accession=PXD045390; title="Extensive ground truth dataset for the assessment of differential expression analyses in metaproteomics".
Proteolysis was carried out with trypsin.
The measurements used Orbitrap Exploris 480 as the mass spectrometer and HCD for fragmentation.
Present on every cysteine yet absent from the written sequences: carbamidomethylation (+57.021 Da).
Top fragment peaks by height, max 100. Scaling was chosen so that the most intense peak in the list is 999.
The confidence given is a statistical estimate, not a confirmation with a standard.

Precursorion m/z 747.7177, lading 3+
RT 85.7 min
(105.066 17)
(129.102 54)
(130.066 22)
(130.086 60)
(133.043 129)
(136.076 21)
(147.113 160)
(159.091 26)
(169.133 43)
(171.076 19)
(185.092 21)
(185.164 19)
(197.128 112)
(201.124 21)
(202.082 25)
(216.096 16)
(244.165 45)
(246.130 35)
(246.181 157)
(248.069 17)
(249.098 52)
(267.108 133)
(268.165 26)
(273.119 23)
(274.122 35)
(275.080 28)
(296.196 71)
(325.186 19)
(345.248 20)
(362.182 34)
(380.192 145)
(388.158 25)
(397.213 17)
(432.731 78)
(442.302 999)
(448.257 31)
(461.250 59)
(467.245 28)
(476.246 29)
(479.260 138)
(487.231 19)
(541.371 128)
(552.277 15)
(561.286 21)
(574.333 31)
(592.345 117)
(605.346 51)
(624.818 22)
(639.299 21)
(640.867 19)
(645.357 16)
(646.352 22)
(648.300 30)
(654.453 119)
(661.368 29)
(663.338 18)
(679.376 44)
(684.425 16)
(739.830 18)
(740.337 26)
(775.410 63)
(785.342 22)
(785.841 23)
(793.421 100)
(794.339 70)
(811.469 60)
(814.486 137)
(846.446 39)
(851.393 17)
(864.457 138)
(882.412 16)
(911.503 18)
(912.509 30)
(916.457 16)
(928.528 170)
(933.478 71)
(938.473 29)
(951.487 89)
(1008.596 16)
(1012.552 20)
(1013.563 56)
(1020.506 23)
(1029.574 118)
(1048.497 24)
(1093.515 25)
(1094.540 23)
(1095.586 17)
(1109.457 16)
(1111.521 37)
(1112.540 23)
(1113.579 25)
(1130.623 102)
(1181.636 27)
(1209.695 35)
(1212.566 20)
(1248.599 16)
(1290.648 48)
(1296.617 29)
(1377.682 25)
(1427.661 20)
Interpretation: EHLVISNASCTTNCLVPVVK
Estimated probability: 99%
Mods: only the fixed ones
Molecular formula: C95H161N27O31S2
Explained intensity: 81%
Bond coverage: 18 of 19
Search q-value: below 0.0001
Fragment matches:
m/z 442.302: y4
m/z 928.528: y8
m/z 147.113: y1
m/z 246.181: y2
m/z 380.192: b3
m/z 864.457: b8
m/z 479.260: b4
m/z 814.486: y7
m/z 267.108: b2
m/z 133.043: imm(C(cam))
m/z 541.371: y5
m/z 654.453: y6
m/z 1029.574: y9
m/z 592.345: b5
m/z 197.128: int. VP
m/z 1130.623: y10
m/z 793.421: b7
m/z 951.487: b9
m/z 432.731: b8²⁺
m/z 933.478: b9-H2O
m/z 296.196: int. VPV
m/z 794.339: b14²⁺
m/z 775.410: b7-H2O
m/z 130.086: y1-NH3
m/z 461.250: b4-H2O
m/z 129.102: y1-H2O
m/z 249.098: b2-H2O
m/z 1290.648: y11
m/z 679.376: b6
m/z 169.133: int. VP-CO
m/z 846.446: b8-H2O
m/z 1111.521: b10
m/z 274.122: int. CL
m/z 362.182: b3-H2O
m/z 574.333: b5-H2O
m/z 648.300: b12-H2O²⁺
m/z 661.368: b6-H2O
m/z 476.246: b9²⁺
m/z 467.245: b9-H2O²⁺
m/z 275.080: int. NC
m/z 1093.515: b10-H2O
m/z 1377.682: y12
m/z 202.082: int. SN
m/z 785.841: b14-NH3²⁺
m/z 273.119: int. SNA
m/z 785.342: b14-H2O²⁺
m/z 201.124: int. IS
m/z 1427.661: b13
m/z 1212.566: b11
m/z 1012.552: y9-NH3
m/z 345.248: y3
m/z 487.231: int. NCLV
m/z 911.503: y8-NH3
m/z 248.069: int. SC
m/z 397.213: b7²⁺
m/z 216.096: int. TN